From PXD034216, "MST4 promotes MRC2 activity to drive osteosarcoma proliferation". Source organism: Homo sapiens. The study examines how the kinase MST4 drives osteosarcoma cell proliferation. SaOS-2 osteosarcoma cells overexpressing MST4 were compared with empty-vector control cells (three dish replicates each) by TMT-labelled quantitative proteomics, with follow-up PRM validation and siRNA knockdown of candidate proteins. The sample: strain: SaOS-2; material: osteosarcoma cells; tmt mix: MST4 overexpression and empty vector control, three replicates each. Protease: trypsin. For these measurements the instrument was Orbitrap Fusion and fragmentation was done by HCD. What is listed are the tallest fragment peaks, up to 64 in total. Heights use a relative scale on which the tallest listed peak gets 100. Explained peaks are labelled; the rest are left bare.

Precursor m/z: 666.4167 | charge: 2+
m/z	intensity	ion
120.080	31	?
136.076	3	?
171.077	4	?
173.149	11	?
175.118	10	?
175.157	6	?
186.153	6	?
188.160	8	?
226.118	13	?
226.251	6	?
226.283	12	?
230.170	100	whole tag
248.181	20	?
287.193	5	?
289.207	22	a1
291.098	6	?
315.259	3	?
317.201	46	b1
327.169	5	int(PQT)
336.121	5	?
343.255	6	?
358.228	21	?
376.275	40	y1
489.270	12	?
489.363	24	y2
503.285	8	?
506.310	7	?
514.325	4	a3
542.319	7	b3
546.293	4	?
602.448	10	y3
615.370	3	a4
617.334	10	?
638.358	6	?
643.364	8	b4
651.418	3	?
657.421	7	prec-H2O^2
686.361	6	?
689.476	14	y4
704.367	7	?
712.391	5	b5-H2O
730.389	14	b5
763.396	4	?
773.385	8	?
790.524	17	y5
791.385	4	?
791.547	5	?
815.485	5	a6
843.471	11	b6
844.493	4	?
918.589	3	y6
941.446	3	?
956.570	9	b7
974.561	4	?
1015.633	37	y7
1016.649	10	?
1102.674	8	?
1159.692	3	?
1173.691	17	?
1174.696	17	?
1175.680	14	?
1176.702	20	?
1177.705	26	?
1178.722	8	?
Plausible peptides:
1) [TMT6plex]-SPQTSILK[TMT6plex] (firm)
PTMs: a TMT 6/10/11-plex tag on the N-terminus and a TMT 6/10/11-plex tag on K8 | Monoisotopic mass: 1330.8226 Da | Precursor mass error: -2.8 ppm | Bond coverage: 7 of 7 | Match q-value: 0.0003 | Precursor neutral mass: 1330.819 Da | Residues whose order the peaks leave open: none